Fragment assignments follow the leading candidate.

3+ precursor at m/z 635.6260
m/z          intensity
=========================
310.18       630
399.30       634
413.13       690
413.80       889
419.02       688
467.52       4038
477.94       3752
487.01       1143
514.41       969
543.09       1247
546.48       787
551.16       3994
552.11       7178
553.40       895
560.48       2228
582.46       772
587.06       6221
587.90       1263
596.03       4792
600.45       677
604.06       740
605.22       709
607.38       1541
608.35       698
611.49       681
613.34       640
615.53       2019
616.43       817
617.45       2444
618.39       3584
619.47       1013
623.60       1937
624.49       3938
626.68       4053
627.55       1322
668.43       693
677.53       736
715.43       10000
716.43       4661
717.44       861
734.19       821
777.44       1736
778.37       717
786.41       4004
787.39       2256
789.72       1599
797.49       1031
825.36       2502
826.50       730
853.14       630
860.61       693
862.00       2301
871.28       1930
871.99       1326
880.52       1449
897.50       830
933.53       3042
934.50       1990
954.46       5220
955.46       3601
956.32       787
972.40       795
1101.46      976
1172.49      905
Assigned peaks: 715.43 = y5, 552.11 = y4, 596.03 = b10^2, 716.43 = y5 M+1, 467.52 = y7^2, 786.41 = y6, 477.94 = b8-H2O^2, 933.53 = y7, 825.36 = b7-H2O, 787.39 = y6 M+1, 560.48 = b9^2, 934.50 = y7 M+1, 487.01 = b8^2, 1101.46 = b9-H2O, 1172.49 = b10-H2O, 734.19 = b12^2, 972.40 = b8, 677.53 = b11^2, 826.50 = b7-H2O M+1, 668.43 = b11-H2O^2, 310.18 = y2
First choice: EGGQREWEFAYNQYK
Probability: 99%
Chemical formula: C86H117N23O27; Precursor error: +3.8 ppm; Bonds covered: 6 of 14; Species: Magallana gigas; Neutral mass: 1903.856 Da

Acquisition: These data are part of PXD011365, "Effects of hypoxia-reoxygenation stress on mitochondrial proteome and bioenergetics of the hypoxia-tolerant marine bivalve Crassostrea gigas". The sample was obtained from Magallana gigas. Sample details: material: gill mitochondria. Protease for the digest: trypsin. Frag. method: CID. The fragment scans are low resolution (about ±0.5 m/z).